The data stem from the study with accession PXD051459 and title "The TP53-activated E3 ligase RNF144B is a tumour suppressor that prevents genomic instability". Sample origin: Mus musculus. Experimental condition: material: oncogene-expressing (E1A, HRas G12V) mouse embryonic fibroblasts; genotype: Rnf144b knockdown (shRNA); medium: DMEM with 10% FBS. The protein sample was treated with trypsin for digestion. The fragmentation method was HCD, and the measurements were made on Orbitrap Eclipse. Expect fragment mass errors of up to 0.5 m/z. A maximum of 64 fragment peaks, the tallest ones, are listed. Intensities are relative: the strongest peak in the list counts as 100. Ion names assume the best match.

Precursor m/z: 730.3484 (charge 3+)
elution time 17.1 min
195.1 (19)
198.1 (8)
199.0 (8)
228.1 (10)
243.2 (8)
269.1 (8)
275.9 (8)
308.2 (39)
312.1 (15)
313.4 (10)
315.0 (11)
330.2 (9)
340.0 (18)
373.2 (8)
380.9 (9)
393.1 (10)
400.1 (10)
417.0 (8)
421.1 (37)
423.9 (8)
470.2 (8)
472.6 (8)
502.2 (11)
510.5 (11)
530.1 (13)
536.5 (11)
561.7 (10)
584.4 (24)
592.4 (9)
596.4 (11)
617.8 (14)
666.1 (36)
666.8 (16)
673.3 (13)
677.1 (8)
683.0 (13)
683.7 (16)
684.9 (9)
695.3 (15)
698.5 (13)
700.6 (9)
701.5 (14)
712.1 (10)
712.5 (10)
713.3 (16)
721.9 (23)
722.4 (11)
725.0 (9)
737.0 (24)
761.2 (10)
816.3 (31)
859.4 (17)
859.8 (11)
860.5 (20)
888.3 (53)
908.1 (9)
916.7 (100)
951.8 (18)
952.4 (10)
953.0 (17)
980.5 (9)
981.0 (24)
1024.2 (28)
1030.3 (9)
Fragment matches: 228.1 y2-H2O, 269.1 b4-H2O, 373.2 y4-NH3, 502.2 b14++, 666.1 y15++, 677.1 y25-H2O+++, 701.5 y16++, 737.0 y17++, 761.2 y9, 816.3 y19++, 859.4 b12 or y20++, 888.3 y21++, 916.7 y22++, 952.4 y23++, 980.5 y24++, 1024.2 y25++, 1030.3 y12
Top hit: AASGAGGSSAAAGSRPGDGGSLGSGAR
Chance of being right: 0.99
Error: +0.8 ppm; Intensity explained: 38%; Cleavages seen: 12 of 26; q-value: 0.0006; From protein: Protein CDV3 (Cdv3, Q4VAA2); Species: Mus musculus; Measured neutral mass: 2188.023 Da; Specificity: one end was not made by the enzyme; Order not fixed by the main ion series: G7-S8, S9-A10, G13-S14, P16-D18, G19-R27